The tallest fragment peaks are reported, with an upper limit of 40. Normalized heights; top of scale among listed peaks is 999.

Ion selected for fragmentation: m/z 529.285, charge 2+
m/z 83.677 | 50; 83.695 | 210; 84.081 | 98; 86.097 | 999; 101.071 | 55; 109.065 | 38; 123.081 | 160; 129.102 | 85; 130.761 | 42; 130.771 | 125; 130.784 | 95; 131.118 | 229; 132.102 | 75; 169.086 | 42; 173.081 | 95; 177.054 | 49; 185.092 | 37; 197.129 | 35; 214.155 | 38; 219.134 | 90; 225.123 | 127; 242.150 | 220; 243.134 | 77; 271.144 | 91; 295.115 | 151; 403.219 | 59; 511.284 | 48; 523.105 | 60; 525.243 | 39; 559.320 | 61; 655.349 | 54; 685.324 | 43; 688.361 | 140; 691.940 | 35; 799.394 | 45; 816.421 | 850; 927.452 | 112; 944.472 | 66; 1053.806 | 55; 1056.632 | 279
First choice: IQQERPSSL (99%)
PTMs: none | Calculated mass: 1056.5564 Da | Cleavages seen: 7 of 8 | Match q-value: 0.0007 | Source protein: AT-rich interactive domain-containing protein 1B (ARID1B, Q8NFD5) | Location: 740-748 | Organism: Homo sapiens
Peak identities:
y1 132.102
y2 219.134
y4 403.219
y5 559.320
y6 688.361
y7 816.421
y8 944.472
b2 242.150
b5 655.349
y7-NH3 799.394
y8-NH3 927.452
b2-NH3 225.123
a2 214.155
internal PS 185.092
imm(L/I) 86.097
imm(Q) 101.071

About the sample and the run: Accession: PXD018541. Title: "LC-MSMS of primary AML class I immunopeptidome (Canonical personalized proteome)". The material is from Homo sapiens. Recorded for this sample: material: leukemic blasts; clinical group: acute myeloid leukemia; extract: MHC class I peptides. The peptides were measured without protease digestion. MS/MS acquired on Q Exactive HF.